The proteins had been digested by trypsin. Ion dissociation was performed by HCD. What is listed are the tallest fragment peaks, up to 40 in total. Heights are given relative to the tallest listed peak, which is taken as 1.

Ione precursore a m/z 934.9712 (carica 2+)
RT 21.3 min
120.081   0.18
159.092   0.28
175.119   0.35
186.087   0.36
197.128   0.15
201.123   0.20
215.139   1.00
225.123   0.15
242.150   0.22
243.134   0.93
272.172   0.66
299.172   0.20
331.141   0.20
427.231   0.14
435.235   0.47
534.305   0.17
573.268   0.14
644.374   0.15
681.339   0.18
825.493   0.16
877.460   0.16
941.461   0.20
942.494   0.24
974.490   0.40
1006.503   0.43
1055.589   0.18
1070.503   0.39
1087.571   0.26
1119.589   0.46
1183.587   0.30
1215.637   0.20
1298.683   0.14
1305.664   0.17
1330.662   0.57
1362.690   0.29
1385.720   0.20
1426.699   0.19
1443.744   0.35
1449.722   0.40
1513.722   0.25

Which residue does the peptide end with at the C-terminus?
Residue: arginine (R).

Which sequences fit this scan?
EIISGWLEM[Oxidation]LM[Oxidation]VYPR [high, 99%]

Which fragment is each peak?
imm W	159.092
y1	175.119
internal IS	201.123
a2	215.139
b2-H2O	225.123
b2	243.134
y2	272.172
internal SGW	331.141
y3	435.235
y4	534.305
y5	681.339
y7-CH4SO	877.460
y7	941.461
y8-CH4SO	1006.503
y8	1070.503
y9-CH4SO	1119.589
y9	1183.587
y10-CH4SO	1305.664
y11-CH4SO	1362.690
y11	1426.699
y12-CH4SO	1449.722
y12	1513.722
Further peaks fit a co-eluting peptide: ANLQIDQINTDLNLER (2+, m/z 935.48): b2 186.087, b3 299.172, b4 427.231, y5 644.374, y8 974.490, y9 1087.571, y10 1215.637, y11 1330.662, y12 1443.744